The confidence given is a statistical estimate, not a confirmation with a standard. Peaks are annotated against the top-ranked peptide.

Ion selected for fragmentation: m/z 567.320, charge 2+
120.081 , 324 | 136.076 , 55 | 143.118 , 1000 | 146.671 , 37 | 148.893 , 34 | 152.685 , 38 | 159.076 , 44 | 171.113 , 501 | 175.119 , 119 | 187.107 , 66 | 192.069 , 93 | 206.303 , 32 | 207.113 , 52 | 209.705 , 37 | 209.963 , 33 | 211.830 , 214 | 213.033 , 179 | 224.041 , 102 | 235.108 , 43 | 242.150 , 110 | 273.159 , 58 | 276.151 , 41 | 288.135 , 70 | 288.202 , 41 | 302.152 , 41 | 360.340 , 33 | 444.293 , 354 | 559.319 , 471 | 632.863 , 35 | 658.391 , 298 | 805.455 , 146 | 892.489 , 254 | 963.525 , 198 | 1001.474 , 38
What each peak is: a_2+ (143.118), b_2+ (171.113), y_5+ (559.319), y_4+ (444.293), F immonium (120.081), y_6+ (658.391), y_8+ (892.489), y_9+ (963.525), y_7+ (805.455), y_1+ (175.119), b_3+ (242.150), internal SF-CO (207.113), internal AS (159.076), internal SF (235.108), y_2+ (288.202)
Best hit: GIASFVN[Deamidated]GVLR
Reliability: 0.99
Elemental formula: C51H84N14O15 | Theoretical neutral mass: 1132.6241 Da | Cleavages seen: 8 of 10 | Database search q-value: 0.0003 | Precursor neutral mass: 1132.625 Da

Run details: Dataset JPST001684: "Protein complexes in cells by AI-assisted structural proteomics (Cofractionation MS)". The biological material was derived from Bacillus subtilis subsp. subtilis str. 168. The sample: strain: 168. Protein digestion was performed with trypsin. The spectra were recorded on Q Exactive.